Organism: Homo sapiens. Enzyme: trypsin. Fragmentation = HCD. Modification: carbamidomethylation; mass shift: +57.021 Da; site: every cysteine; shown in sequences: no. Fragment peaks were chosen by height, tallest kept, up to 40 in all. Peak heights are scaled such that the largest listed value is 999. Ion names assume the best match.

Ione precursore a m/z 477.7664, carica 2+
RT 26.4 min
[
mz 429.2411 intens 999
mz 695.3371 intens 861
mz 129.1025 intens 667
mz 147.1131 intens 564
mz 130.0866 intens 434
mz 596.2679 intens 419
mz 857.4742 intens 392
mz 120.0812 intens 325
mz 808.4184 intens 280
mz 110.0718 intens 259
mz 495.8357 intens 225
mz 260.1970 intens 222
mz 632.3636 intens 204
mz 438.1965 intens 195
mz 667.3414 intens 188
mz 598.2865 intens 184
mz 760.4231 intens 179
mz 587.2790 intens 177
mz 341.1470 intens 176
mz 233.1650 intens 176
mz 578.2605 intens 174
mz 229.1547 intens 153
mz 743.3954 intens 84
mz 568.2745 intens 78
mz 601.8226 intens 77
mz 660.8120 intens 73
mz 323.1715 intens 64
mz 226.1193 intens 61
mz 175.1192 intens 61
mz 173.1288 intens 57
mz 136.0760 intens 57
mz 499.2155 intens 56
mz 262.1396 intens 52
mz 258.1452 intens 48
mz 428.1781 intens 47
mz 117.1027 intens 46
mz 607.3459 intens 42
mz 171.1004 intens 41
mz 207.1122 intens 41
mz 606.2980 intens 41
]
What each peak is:
147.1131: y1
260.1970: y2
632.3636: y6
760.4231: y7
857.4742: y8
429.2411: y8^2
323.1715: b3
438.1965: b4
596.2679: b6
695.3371: b7
808.4184: b8
129.1025: y1-H2O
130.0866: y1-NH3
743.3954: y7-NH3
578.2605: b6-H2O
568.2745: a6
667.3414: a7
226.1193: int(PQ)
258.1452: int(SAV)
341.1470: int(PQD)
428.1781: int(PQDS)
499.2155: int(PQDSA)
598.2865: int(PQDSAV)
Ranked matches:
1) PPQDSAVIK (confidence 99%)
Monoisotopic mass: 953.5182 Da | Share of listed intensity explained: 78% | Bond coverage: 7 of 8 | Protein's organism: Homo sapiens | Neutral mass: 953.518 Da